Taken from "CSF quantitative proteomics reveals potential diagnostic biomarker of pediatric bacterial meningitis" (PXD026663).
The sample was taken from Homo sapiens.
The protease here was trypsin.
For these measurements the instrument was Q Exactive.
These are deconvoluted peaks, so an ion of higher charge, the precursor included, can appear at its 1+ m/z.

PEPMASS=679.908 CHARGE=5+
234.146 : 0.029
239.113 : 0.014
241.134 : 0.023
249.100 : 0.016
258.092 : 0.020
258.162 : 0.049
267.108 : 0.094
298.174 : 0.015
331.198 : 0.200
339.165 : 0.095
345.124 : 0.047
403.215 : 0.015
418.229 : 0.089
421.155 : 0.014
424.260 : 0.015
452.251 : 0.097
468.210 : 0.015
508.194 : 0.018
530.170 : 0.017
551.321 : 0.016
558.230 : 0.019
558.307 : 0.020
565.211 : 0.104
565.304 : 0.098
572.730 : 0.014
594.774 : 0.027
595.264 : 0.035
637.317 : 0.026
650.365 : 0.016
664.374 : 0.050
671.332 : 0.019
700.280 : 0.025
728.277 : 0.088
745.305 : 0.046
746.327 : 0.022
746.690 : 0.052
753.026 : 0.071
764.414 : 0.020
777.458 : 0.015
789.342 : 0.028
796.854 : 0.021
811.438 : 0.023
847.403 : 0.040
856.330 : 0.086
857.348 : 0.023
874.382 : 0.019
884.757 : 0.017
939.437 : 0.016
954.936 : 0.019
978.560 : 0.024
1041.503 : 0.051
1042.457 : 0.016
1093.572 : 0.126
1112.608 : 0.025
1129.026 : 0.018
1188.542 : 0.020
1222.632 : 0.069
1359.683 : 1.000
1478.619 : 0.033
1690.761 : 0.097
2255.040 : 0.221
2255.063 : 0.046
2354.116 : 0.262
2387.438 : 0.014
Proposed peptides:
* SPC[+57.0215]YGYQWVSEEHEEAH[+57.0215]HTAYLVFSPSK (prob. 0.15)
* SPC[+57.0215]YGYQWVSEEHEEAHH[+57.0215]TAYLVFSPSK (prob. 0.15)
* SPC[+57.0215]YGYQWVSEEH[+57.0215]EEAHHTAYLVFSPSK (prob. 0.15)
* SPC[+57.0215]YGYQWVSE[+57.0215]EHEEAHHTAYLVFSPSK (prob. 0.05)
* something else (prob. 0.50)
Too few site-determining ions to place the modification firmly.
Observed mass: 3394.504 Da
Peak assignments under the best match: 234.146 -> y2 | 331.198 -> y3 | 345.124 -> b3 | 418.229 -> y4 | 421.155 -> PC[+57.0215]Y internal | 508.194 -> b4 | 565.211 -> b5 | 565.304 -> y5 | 637.317 -> y16^3 | 664.374 -> y6 | 700.280 -> a6 | 728.277 -> b6 | 777.458 -> y7 | 847.403 -> y21^3 | 856.330 -> b7 | 1112.608 -> y10 | 2255.040 -> y19 | 2354.116 -> y20